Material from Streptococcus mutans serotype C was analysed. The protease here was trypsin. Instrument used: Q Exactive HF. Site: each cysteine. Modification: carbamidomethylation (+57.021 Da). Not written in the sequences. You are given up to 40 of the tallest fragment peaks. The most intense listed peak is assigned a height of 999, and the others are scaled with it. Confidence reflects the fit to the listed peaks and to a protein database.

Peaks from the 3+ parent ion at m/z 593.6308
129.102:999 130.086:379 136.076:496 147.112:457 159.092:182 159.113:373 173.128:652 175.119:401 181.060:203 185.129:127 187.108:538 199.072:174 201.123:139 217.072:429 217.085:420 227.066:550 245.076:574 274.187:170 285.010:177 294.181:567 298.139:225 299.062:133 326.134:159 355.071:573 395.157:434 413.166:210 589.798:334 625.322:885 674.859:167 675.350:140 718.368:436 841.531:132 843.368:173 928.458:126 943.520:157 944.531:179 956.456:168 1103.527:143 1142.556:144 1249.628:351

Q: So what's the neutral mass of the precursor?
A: 1777.871 Da, calculated as (m/z − 1.00728) × 3.

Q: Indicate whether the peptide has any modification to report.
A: No modification to report.

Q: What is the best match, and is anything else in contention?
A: EDVSVAGWDREQLFK [0.99]

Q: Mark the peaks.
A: 129.102 is y1-H2O, 130.086 is y1-NH3, 147.112 is y1, 159.092 is imm. W, 159.113 is int(VS-CO), 187.108 is int(VS), 227.066 is b2-H2O, 245.076 is b2, 294.181 is y2, 326.134 is b3-H2O, 413.166 is b4-H2O, 589.798 is y9++, 625.322 is y10++, 674.859 is y11++, 718.368 is y12++, 1249.628 is y10

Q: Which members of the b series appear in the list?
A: b2.

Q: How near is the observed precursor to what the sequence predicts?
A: Against the calculated m/z of 593.6284, the error is +4.0 ppm.

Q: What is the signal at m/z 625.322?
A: The ion observed at m/z 625.322 is y10++. It represents the last 10 residues (AGWDREQLFK), charge 2+.

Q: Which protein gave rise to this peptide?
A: Aspartyl/glutamyl-tRNA(Asn/Gln) amidotransferase subunit C (gatC, Q8DSG4), residues 64 to 78.